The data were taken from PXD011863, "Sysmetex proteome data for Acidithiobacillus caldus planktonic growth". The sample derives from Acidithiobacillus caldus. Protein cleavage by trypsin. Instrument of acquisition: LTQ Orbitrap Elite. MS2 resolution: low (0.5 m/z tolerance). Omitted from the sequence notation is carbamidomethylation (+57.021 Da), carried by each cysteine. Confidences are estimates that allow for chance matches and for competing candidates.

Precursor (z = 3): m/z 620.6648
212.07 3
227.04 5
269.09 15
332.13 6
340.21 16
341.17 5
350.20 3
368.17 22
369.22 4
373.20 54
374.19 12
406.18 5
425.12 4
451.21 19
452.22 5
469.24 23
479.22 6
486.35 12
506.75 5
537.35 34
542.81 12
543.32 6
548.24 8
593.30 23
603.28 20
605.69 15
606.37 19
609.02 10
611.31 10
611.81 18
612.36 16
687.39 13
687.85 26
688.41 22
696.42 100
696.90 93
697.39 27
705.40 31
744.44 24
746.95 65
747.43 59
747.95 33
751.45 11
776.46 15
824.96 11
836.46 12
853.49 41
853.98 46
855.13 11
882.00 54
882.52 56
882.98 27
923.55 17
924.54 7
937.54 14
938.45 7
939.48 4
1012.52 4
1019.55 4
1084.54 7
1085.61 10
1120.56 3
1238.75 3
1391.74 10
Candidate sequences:
* PGGGVTPPIFWQHLPEK 99%
Calculated monoisotopic mass: 1858.9730 Da; Intensity explained: 46%; Order not shown by the fragments: Q12-H13, P15-K17
Annotated peaks: 696.42 y11^2, 746.95 y12^2, 882.00 y16^2, 373.20 y3, 853.49 y15^2, 744.44 b14^2, 368.17 b5, 451.21 b6-18, 606.37 y5-17, 923.55 b10, 340.21 a5, 776.46 b9, 269.09 b4, 937.54 y7, 374.19 y3 iso1, 542.81 y8^2, 486.35 y4, 751.45 y6, 824.96 y14^2, 1391.74 y11, 548.24 b7-18, 938.45 y7 iso1, 1084.54 y8, 924.54 b10 iso1, 332.13 b8^2, 452.22 b6-18 iso1, 369.22 b5 iso1, 212.07 b3, 350.20 b5-18